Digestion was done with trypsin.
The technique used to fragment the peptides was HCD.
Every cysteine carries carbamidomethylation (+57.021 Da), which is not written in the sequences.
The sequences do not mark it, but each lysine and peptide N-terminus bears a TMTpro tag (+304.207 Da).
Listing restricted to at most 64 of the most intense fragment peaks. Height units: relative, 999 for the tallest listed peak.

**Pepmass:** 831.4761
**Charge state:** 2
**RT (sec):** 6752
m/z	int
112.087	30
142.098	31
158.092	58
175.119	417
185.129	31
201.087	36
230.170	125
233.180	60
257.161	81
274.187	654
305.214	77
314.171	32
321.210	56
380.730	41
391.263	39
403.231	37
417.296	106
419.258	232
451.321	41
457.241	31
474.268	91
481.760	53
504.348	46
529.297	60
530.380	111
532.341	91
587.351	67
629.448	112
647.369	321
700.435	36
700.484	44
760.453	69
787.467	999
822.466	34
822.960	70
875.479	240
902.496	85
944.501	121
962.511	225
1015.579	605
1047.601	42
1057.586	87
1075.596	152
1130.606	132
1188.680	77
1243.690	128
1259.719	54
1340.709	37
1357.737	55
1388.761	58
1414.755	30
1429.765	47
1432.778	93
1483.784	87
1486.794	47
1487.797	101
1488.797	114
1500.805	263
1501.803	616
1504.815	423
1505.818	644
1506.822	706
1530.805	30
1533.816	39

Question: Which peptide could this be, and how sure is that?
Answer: NLDLDSIIAEVR
Certainty: very strong
Not ruled out: n/a

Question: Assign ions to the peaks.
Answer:
- immonium R-NH3, 112.087
- y1-NH3, 158.092
- y1, 175.119
- int IA, 185.129
- int AE, 201.087
- y2-NH3, 257.161
- y2, 274.187
- intact tag, 305.214
- int IAE, 314.171
- a1, 391.263
- y3, 403.231
- b1, 419.258
- y4-NH3, 457.241
- y4, 474.268
- a2, 504.348
- b2, 532.341
- y5, 587.351
- b3, 647.369
- y6, 700.435
- b4, 760.453
- y7, 787.467
- precursor-H2O++, 822.466
- precursor-NH3++, 822.960
- b5, 875.479
- y8, 902.496
- b6-H2O, 944.501
- b6, 962.511
- y9, 1015.579
- a7, 1047.601
- b7-H2O, 1057.586
- b7, 1075.596
- y10, 1130.606
- b8, 1188.680
- y11, 1243.690
- b9, 1259.719
- b10, 1388.761

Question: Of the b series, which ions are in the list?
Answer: b1, b2, b3, b4, b5, b6, b7, b8, b9 and b10.

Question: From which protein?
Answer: Keratin, type II cytoskeletal 73 (KRT73, Q86Y46, Homo sapiens), residues 296 to 307 (other genes whose proteins hold it: 1).

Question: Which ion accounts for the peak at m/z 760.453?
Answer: The ion b4 gives the peak at m/z 760.453; it corresponds to the first 4 residues (NLDL), charge 1+.

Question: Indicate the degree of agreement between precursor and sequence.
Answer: Computed m/z 831.4733, giving +3.4 ppm error.